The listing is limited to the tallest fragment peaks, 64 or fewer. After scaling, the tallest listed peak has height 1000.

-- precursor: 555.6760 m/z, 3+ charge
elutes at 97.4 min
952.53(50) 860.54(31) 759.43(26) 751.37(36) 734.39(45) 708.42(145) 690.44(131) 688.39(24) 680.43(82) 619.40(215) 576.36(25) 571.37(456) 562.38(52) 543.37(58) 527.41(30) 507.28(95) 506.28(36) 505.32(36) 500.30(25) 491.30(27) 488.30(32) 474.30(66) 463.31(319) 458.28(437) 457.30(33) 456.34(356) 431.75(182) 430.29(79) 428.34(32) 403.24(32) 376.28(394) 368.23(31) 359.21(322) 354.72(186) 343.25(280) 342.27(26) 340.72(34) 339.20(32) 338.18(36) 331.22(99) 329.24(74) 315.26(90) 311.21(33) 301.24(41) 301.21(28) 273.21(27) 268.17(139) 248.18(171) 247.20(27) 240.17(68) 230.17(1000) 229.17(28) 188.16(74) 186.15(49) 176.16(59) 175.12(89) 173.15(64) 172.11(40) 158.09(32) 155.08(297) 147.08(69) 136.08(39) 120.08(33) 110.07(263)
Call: [TMT6plex]-EVIHPGLAGVSK[TMT6plex]
Match confidence: 99%
Could also be: nothing close
Modifications: a TMT 6/10/11-plex tag on the N-terminus and a TMT 6/10/11-plex tag on K12
Monoisotopic mass: 1664.0027 Da
Share of listed intensity explained: 67%
Cleavages seen: 11 of 11
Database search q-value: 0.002
Neutral mass: 1664.006 Da
Termini: one end was not made by the enzyme
Residues whose order the peaks leave open: none
Assignments:
952.53(50)(?) 860.54(31)(y7) 759.43(26)(?) 751.37(36)(?) 734.39(45)(?) 708.42(145)(b4) 690.44(131)(y5) 688.39(24)(?) 680.43(82)(a4) 619.40(215)(y4) 576.36(25)(?) 571.37(456)(b3) 562.38(52)(y3) 543.37(58)(a3) 527.41(30)(?) 507.28(95)(?) 506.28(36)(?) 505.32(36)(?) 500.30(25)(?) 491.30(27)(?) 488.30(32)(b7++) 474.30(66)(?) 463.31(319)(y2) 458.28(437)(b2) 457.30(33)(?) 456.34(356)(?) 431.75(182)(b6++) 430.29(79)(a2) 428.34(32)(?) 403.24(32)(b5++) 376.28(394)(y1) 368.23(31)(?) 359.21(322)(b1) 354.72(186)(b4++) 343.25(280)(?) 342.27(26)(?) 340.72(34)(?) 339.20(32)(int. PGLA) 338.18(36)(?) 331.22(99)(a1) 329.24(74)(?) 315.26(90)(?) 311.21(33)(?) 301.24(41)(?) 301.21(28)(?) 273.21(27)(?) 268.17(139)(int. PGL) 248.18(171)(?) 247.20(27)(?) 240.17(68)(?) 230.17(1000)(cleaved tag) 229.17(28)(?) 188.16(74)(?) 186.15(49)(?) 176.16(59)(?) 175.12(89)(?) 173.15(64)(?) 172.11(40)(?) 158.09(32)(?) 155.08(297)(int. PG) 147.08(69)(?) 136.08(39)(?) 120.08(33)(?) 110.07(263)(imm H)

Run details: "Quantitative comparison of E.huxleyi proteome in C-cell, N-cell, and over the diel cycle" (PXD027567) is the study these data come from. This one is from Emiliania huxleyi. Digest: trypsin. The instrument was Q Exactive HF, and the fragmentation method was HCD.